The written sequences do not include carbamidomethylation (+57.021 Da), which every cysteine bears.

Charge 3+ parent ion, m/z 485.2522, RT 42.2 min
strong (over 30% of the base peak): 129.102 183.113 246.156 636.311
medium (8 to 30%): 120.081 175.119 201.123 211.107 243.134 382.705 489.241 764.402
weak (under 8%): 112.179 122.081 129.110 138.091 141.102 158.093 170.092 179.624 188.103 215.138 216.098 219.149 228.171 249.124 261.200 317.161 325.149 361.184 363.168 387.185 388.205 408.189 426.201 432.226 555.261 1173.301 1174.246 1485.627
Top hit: [+42.0106]-AYAKDVKFGADAR [0.99]
Precursor error: -0.9 ppm
Bond coverage: 6 of 12
From protein: 60 kDa heat shock protein, mitochondrial (HSPD1, P10809)
Protein positions: 25-37
Organism: Homo sapiens
Neutral mass: 1452.735 Da
Order not fixed by the main ion series: A1-V6, G9-A10
Marked peaks: 175.119 y1; 246.156 y2; 361.184 y3; 489.241 y5; 636.311 y6; 764.402 y7; 382.705 y7^2; 158.093 y1-NH3; 249.124 a2; 228.171 int. VK; 120.081 imm. F

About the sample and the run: The sample originates from Homo sapiens. Enzyme: trypsin. Acquired with HCD fragmentation.